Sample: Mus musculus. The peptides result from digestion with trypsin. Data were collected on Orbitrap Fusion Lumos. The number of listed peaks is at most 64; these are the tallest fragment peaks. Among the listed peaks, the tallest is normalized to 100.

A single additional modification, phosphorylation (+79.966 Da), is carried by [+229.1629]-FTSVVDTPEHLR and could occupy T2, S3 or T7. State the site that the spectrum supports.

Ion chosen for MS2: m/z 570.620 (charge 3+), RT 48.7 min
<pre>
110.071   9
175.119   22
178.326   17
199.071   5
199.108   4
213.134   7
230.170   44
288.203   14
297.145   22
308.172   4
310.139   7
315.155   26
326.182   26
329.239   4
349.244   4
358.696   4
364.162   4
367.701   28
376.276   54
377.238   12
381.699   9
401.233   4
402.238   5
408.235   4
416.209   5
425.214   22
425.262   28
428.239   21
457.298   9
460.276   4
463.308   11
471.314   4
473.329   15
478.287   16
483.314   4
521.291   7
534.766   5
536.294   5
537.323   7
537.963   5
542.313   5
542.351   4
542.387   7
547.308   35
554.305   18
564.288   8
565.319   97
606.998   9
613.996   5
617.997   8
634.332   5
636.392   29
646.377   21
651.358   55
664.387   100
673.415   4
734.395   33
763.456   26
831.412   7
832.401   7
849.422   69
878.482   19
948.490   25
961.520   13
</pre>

On the basis of b3 at 565.319, b4 at 664.387 and b5 at 763.456, the site that fits is T7, not S3. Ion(s) b3 at 565.319, b4 at 664.387 and b5 at 763.456: match for T7, no match for T2. The modification sits at T7, so the peptide is [+229.1629]-FTSVVDT[+79.9663]PEHLR.

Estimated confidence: 99%
What each peak is:
110.071: H immonium
175.119: y1
213.134: y3^2+
230.170: whole tag
288.203: y2
326.182: y5^2+
349.244: a1
364.162: internal-PEH
367.701: y6-H3PO4^2+
377.238: b1
408.235: y3-NH3
425.214: y7-H3PO4^2+
425.262: y3
460.276: b2-H2O
478.287: b2
536.294: y4-H2O
537.323: a3
537.963: precursor-H3PO4^3+
547.308: b3-H2O
554.305: y4
565.319: b3
634.332: y5-NH3
636.392: a4
646.377: b4-H2O
651.358: y5
664.387: b4
734.395: y6-H3PO4
763.456: b5
849.422: y7-H3PO4
878.482: b6
948.490: y8-H3PO4
961.520: b7-H3PO4